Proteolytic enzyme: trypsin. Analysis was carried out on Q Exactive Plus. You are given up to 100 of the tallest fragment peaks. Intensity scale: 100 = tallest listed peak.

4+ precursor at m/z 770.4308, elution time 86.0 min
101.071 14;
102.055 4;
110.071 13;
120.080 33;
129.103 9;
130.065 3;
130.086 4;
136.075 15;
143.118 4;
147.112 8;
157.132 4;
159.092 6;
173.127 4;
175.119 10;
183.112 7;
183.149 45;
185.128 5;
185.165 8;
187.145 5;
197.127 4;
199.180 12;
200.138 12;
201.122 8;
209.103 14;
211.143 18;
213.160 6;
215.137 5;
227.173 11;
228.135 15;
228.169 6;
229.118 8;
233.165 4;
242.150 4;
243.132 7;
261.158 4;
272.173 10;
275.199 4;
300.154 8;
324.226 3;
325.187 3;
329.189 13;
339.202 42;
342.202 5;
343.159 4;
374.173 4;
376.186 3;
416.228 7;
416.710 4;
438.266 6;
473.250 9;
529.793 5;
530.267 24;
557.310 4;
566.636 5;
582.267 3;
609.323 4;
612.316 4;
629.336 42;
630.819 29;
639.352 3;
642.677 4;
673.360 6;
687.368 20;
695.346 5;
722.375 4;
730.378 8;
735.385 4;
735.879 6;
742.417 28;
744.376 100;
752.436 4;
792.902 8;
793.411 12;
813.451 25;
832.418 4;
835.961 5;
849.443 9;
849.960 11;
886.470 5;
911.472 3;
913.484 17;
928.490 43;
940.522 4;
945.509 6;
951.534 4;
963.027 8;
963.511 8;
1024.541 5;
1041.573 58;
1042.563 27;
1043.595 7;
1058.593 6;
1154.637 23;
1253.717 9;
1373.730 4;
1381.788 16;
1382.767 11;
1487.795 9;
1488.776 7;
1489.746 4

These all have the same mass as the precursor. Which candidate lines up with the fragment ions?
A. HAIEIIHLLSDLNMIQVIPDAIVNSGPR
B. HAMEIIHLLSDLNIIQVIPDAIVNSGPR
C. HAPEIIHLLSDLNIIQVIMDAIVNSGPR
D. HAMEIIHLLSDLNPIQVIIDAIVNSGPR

The answer is D. b and y ions matched: 11 for A, 23 for B, 11 for C and 33 for D.

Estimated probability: 0.99
Matched peaks: 744.376 (b13^2), 1041.573 (y10), 183.149 (int(PI-CO)), 928.490 (y9), 629.336 (y6), 339.202 (int(PIQ)), 630.819 (b11^2), 742.417 (y7), 813.451 (y8), 530.267 (y5), 1154.637 (y11), 687.368 (b12^2), 211.143 (int(PI)), 913.484 (b16^2), 1381.788 (y13), 228.135 (int(LN)), 209.103 (b2), 101.071 (immonium Q), 329.189 (y3), 110.071 (immonium H), 199.180 (int(II-CO)), 200.138 (int(LN-CO)), 793.411 (b14^2 isotope), 227.173 (int(II)), 175.119 (y1), 272.173 (y2), 1253.717 (y12), 473.250 (b8^2), 849.443 (b15^2), 1487.795 (b13), 792.902 (b14^2), 963.027 (b17^2), 185.165 (int(VI-CO)), 229.118 (int(DL)), 201.122 (int(LS)), 300.154 (int(IDA)), 416.228 (y4), 243.132 (int(EI)), 183.112 (int(LS-H2O)), 945.509 (b8), 735.879 (b13-NH3^2), 1058.593 (b9), 213.160 (int(VI)), 695.346 (b6), 529.793 (b9^2), 1024.541 (y10-NH3), 342.202 (int(IID)), 215.137 (int(EI-CO)), 566.636 (b15^3), 185.128 (int(AI)), 735.385 (b13-H2O^2), 832.418 (b7), 242.150 (int(IQ)), 173.127 (int(LS-CO)), 343.159 (int(DLN)), 102.055 (immonium E), 157.132 (int(AI-CO)), 609.323 (b16^3), 416.710 (b7^2), 374.173 (int(MEI)), 1373.730 (b12), 612.316 (y6-NH3), 325.187 (int(LNP)), 911.472 (y9-NH3), 582.267 (b5)